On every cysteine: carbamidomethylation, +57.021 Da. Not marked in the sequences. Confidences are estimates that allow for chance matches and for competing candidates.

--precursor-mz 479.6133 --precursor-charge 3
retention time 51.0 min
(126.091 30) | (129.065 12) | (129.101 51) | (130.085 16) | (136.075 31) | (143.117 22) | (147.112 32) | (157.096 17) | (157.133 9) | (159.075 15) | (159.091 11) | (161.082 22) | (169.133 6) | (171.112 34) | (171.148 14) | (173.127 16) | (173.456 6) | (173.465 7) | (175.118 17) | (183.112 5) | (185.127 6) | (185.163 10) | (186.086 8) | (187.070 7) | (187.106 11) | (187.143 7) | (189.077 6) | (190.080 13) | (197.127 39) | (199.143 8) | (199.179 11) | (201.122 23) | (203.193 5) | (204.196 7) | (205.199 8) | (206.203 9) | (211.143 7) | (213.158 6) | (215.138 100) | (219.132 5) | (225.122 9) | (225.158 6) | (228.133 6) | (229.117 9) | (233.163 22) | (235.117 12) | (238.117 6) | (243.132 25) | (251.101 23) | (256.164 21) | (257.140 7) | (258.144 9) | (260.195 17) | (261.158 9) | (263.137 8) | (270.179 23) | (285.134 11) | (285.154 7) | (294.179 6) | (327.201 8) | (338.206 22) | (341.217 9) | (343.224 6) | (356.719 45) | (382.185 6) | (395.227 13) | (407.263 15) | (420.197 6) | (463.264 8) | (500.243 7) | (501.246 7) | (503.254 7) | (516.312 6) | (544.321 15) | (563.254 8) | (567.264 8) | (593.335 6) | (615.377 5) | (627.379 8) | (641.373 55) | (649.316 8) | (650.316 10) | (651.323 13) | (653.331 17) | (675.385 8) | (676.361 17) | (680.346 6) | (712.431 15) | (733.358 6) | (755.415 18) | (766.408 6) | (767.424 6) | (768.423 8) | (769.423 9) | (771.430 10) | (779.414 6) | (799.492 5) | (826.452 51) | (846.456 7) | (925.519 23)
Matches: {"EILGVVANPHFLK": "very strong"}
Modifications: none; Elemental formula: C68H109N17O17; Cleavages seen: 9 of 12; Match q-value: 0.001; Measured neutral mass: 1435.818 Da
Explained peaks:
m/z 129.101: y1-H2O
m/z 130.085: y1-NH3
m/z 147.112: y1
m/z 215.138: a2
m/z 225.122: b2-H2O
m/z 243.132: b2
m/z 256.164: internal GVV
m/z 260.195: y2
m/z 270.179: internal LGV
m/z 285.154: internal VAN
m/z 327.201: internal GVVA
m/z 338.206: b3-H2O
m/z 382.185: internal PHF
m/z 395.227: b4-H2O
m/z 407.263: y3
m/z 420.197: internal ANPH
m/z 463.264: y8(2+)
m/z 544.321: y4
m/z 641.373: y5
m/z 755.415: y6
m/z 826.452: y7
m/z 925.519: y8

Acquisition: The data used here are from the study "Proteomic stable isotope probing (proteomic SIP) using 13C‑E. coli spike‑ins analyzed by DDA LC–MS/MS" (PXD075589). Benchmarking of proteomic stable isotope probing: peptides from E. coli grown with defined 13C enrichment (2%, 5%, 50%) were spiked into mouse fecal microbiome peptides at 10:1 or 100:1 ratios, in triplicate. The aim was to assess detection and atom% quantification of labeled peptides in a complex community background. Proteins were subjected to digestion with trypsin. Instrument = Orbitrap Fusion; fragmentation = HCD.